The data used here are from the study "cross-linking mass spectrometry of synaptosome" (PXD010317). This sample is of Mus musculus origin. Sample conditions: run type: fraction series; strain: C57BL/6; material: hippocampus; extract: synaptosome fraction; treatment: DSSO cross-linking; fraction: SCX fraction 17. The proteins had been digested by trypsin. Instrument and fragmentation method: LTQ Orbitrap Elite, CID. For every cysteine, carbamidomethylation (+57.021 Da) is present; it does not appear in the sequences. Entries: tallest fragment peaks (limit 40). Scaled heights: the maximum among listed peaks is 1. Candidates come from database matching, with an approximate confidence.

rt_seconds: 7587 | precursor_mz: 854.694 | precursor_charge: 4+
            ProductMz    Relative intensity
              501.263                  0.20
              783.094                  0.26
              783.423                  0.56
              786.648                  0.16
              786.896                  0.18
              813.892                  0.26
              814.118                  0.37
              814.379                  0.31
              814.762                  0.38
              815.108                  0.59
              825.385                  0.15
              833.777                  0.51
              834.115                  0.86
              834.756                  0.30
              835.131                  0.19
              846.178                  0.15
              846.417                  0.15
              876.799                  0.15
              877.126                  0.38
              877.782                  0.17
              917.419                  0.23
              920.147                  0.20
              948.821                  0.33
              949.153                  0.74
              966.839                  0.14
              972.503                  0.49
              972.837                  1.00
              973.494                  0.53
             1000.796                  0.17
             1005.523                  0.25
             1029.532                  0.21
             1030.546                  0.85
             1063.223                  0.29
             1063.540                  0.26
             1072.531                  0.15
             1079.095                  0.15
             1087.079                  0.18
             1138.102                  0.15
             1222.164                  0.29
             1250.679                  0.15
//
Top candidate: TQTAVASEEGPATLPEAEALLAQHAALRGEVER (highly likely)
Molecular formula: C145H239N43O52; Theoretical neutral mass: 3414.7379 Da; Explained intensity: 54%; Bond coverage: 8 of 32; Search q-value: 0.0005; Protein match: Spectrin beta chain (Sptbn2, Q68FG2); Location: 1084-1116; Taxon: Mus musculus; Measured neutral mass: 3414.747 Da; Residues the ladder does not order: T1-A4, S7-E8, P11-T13, P15-R33
Peak identities: {"b5": 501.263, "y23(3+)": 814.762, "y24(3+)": 833.777, "y24(3+)+i": 834.115, "y25(3+)": 876.799, "y25(3+)+i": 877.126, "b9": 917.419, "y27(3+)": 948.821, "y27(3+)+i": 949.153, "y28(3+)": 972.503, "y28(3+)+i": 972.837, "y18-NH3(2+)": 973.494, "y29(3+)": 1005.523, "y19(2+)": 1030.546, "y20(2+)": 1087.079}